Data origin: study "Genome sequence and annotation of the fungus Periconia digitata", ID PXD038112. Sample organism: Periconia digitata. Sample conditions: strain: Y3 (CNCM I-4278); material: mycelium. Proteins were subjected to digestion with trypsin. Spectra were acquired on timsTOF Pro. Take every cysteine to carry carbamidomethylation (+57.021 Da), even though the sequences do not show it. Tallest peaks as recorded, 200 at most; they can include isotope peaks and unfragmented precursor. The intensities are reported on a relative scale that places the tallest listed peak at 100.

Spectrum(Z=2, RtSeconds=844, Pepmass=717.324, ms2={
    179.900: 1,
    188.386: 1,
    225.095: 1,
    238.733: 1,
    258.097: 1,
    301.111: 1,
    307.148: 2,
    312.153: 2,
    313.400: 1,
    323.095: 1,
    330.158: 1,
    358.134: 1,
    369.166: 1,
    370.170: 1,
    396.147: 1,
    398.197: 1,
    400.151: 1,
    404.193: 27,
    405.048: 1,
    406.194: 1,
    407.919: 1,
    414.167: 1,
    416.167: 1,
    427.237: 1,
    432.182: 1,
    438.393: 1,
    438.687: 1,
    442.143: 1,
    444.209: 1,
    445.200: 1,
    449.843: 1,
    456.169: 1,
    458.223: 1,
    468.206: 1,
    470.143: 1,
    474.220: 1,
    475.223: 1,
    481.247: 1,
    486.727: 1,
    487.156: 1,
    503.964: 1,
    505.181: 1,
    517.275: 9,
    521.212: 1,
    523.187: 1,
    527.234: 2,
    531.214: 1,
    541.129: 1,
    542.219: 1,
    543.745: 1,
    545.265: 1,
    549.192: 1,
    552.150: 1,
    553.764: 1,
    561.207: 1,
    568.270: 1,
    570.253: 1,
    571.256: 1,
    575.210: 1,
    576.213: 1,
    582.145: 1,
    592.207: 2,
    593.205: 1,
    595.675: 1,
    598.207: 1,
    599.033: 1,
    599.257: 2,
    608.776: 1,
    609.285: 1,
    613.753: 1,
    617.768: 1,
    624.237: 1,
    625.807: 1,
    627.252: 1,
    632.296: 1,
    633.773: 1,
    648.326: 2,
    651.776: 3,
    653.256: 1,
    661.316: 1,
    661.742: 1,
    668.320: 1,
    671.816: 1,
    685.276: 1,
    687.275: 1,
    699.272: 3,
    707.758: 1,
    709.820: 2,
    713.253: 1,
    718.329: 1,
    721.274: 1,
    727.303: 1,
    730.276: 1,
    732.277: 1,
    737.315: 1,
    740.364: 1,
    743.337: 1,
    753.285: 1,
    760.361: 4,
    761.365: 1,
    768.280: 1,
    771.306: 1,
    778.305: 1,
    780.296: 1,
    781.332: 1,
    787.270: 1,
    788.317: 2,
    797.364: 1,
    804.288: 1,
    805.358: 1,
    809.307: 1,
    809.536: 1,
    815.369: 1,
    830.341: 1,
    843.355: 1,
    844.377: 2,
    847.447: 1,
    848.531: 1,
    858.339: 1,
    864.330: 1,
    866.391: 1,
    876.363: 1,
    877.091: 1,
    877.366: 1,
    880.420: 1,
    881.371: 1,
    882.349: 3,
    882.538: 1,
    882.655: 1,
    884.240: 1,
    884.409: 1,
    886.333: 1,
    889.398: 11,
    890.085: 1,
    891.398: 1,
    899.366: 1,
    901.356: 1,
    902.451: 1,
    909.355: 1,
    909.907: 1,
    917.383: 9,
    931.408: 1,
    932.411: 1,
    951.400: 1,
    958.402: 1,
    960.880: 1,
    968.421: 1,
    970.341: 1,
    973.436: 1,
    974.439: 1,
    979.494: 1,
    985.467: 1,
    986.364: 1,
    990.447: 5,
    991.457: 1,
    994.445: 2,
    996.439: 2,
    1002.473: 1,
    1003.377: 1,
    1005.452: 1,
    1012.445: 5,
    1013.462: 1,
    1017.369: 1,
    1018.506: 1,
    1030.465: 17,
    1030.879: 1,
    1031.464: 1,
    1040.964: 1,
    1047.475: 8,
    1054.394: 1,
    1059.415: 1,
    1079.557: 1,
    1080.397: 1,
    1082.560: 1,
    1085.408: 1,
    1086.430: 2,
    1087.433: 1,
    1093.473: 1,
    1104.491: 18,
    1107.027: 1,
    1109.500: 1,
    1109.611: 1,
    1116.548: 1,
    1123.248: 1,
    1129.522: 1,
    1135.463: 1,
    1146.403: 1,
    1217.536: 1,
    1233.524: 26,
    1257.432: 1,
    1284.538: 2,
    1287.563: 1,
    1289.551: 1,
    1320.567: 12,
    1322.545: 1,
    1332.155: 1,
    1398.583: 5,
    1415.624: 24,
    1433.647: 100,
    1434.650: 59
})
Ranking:
1) LSEGGTENELPCK (prob. 0.99)
Elemental formula: C58H96N16O24S
Intensity explained: 70%
Backbone bonds with an ion: 11 of 12
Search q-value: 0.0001
Source protein: FAD dependent oxidoreductase domain-containing protein (PDIGIT_LOCUS13514, A0A9W4XQW9)
Protein positions: 204-216
Observed mass: 1432.633 Da
Assignments: y2+ at 307.148, y3+ at 404.193, y4+ at 517.275, y6+ at 760.361, y7+ at 889.398, y7++ at 445.200, y8+ at 990.447, y9+ at 1047.475, y10+ at 1104.491, y11+ at 1233.524, y12+ at 1320.567, b3+ at 330.158, b5+ at 444.209, b9+ at 917.383, b10+ at 1030.465, b12+ at 1287.563, y6-NH3+ at 743.337, y8-NH3+ at 973.436, y8-H2O++ at 486.727, y10-H2O++ at 543.745, y12-H2O++ at 651.776, b3-H2O+ at 312.153, b6-H2O+ at 527.234, b8-NH3+ at 771.306, b9-H2O+ at 899.366, b10-H2O+ at 1012.445, b11-H2O+ at 1109.500, a10+ at 1002.473, precursor+ at 1433.647, y6+ isotope at 761.365, y8-NH3+ isotope at 974.439, y8+ isotope at 991.457, b10+ isotope at 1031.464, precursor+ isotope at 1434.650